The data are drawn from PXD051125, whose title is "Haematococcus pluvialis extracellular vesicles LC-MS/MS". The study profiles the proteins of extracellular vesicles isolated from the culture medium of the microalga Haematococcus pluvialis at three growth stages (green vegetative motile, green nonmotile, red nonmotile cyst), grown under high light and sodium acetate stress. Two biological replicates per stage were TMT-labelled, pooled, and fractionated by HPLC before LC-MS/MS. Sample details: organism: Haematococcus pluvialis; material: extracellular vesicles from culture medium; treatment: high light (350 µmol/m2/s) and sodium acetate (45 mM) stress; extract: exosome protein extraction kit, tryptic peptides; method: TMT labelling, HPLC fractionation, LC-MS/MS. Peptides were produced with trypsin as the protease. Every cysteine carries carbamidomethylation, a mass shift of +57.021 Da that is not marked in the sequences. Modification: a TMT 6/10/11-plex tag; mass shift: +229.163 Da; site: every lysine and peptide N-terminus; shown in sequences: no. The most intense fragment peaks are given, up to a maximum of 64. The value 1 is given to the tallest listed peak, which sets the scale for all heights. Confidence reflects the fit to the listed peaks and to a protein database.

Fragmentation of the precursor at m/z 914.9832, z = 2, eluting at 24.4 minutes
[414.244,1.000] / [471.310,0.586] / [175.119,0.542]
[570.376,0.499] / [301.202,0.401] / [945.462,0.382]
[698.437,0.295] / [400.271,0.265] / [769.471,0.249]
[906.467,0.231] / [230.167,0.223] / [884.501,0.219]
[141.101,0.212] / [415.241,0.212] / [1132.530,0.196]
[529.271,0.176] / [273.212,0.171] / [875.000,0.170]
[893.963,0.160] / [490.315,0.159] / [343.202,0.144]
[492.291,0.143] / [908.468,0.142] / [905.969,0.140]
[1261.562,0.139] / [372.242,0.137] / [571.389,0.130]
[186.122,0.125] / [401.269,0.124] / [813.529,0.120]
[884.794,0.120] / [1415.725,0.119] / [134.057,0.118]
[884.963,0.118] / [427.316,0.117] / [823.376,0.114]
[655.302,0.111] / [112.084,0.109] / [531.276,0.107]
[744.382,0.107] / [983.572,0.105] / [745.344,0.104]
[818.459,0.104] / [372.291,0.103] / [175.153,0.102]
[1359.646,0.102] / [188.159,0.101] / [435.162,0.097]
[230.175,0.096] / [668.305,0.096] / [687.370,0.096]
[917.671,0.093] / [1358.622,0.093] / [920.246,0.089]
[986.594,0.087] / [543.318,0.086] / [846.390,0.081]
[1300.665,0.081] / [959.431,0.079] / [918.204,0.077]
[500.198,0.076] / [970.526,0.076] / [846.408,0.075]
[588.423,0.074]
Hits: {"AVAVQADVTSEDAPAR": "confident"}
Modifications: only the fixed ones | Calculated mass: 1827.9529 Da | Precursor error: -0.6 ppm | Cleavages seen: 13 of 15 | Source protein: SDR family NAD(P)-dependent oxidoreductase (HaLaN_04765, A0A699YTB0)
Peak labels: 175.119 is y1, 343.202 is y3, 414.244 is y4, 529.271 is y5, 745.344 is y7, 846.390 is y8, 945.462 is y9, 1358.622 is y13, 301.202 is b1, 400.271 is b2, 471.310 is b3, 570.376 is b4, 698.437 is b5, 769.471 is b6, 884.501 is b7, 983.572 is b8, 1300.665 is b11, 1415.725 is b12, 273.212 is a1, 905.969 is precursor-H2O(2+), 906.467 is precursor-NH3(2+), 230.167 is whole tag